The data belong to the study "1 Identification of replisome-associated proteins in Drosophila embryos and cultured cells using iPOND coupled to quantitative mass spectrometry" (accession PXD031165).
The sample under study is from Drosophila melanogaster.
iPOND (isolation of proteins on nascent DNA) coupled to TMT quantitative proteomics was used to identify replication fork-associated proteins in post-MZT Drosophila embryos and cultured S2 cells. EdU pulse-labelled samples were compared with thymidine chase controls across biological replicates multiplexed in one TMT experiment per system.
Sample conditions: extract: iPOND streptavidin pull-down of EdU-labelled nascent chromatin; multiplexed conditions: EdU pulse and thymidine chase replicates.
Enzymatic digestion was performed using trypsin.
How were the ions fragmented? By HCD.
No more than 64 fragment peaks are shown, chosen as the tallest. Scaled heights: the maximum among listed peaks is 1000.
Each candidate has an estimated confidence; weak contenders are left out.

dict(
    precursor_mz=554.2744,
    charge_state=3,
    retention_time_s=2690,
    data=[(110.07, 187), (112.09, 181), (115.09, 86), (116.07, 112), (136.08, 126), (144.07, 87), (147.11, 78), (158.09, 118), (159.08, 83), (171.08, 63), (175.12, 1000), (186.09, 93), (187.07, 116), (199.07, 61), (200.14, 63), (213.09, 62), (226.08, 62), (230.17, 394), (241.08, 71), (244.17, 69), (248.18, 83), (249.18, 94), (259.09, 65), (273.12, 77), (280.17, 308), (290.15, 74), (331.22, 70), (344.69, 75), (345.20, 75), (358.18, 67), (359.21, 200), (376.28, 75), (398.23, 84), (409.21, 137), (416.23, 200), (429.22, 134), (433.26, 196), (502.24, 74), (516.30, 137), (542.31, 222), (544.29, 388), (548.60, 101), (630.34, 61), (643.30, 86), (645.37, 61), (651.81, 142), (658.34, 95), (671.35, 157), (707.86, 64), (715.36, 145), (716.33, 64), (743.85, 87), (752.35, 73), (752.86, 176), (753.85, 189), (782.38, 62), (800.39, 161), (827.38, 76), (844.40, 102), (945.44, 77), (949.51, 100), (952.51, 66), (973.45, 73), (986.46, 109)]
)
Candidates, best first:
#1 (+229.16)-EGQNGEEELRDR [high, 99%]
Molecular formula: C63[13C]4H110N21[15N]O27 | Calculated mass: 1659.8015 Da | Error: -0.1 ppm | Matched intensity: 70% | From protein: THO complex subunit 2 (tho2, E2QCS8) | Position in protein: 1586-1597 | Neutral mass: 1659.801 Da | Order not shown by the fragments: L9-R10
Fragment assignments: imm. R-17 (112.09), y1-17 (158.09), int GE-28 (159.08), y1 (175.12), int GQ (186.09), int GE (187.07), tag ion (230.17), int EE-18 (241.08), int EE (259.09), y2-17 (273.12), y4^2 (280.17), y2 (290.15), a1 (331.22), y5^2 (344.69), b1 (359.21), b2-18 (398.23), y6^2 (409.21), b2 (416.23), y3-17 (429.22), y8^2 (502.24), a3 (516.30), y4-17 (542.31), b3 (544.29), precursor-17^3 (548.60), a4 (630.34), y11-17^2 (643.30), y11^2 (651.81), b4 (658.34), y5-17 (671.35), b5 (715.36), b11^2 (743.85), y6-17 (800.39), b6-17 (827.38), b6 (844.40), a7 (945.44), b7 (973.45), y8-17 (986.46)